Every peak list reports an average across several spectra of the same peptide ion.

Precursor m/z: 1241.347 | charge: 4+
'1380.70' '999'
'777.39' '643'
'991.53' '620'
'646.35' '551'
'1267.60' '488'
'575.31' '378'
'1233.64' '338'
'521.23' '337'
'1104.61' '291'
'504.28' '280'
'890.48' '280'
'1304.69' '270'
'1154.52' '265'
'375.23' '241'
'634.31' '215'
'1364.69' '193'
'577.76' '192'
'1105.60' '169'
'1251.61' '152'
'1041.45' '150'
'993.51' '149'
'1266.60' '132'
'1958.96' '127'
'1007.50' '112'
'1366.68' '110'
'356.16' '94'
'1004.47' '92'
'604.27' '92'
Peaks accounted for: 375.23 [y(3)]; 504.28 [y(4)]; 575.31 [y(5)]; 646.35 [y(6)]; 777.39 [y(7)]; 890.48 [y(8)]; 991.53 [y(9)]; 1104.61 [y(10)]; 1233.64 [y(11)]; 1304.69 [y(12)]; 1958.96 [y(18)]; 521.23 [b(11)++]; 1154.52 [b(12)]; 577.76 [b(12)++]; 1267.60 [b(13)]; 634.31 [b(13)++]; 1380.70 [b(14)]; 356.16 [int PSGN]; 604.27 [int PSGNTF]; 1105.60 [y(10) isotope]
Candidate: DGVHTAGAM(ox)NALLLPSGNTFIADTYVNDEPDAEELAEITLMAAETVR
Chance of being right: 90%
Modified residues: oxidation on M9
Matched intensity: 86%
Taxon: Escherichia coli
Order not fixed by the main ion series: D1-A11, P15-E29, P30-L35, T45-R47

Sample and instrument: This one is from Escherichia coli. Precursors were fragmented using HCD.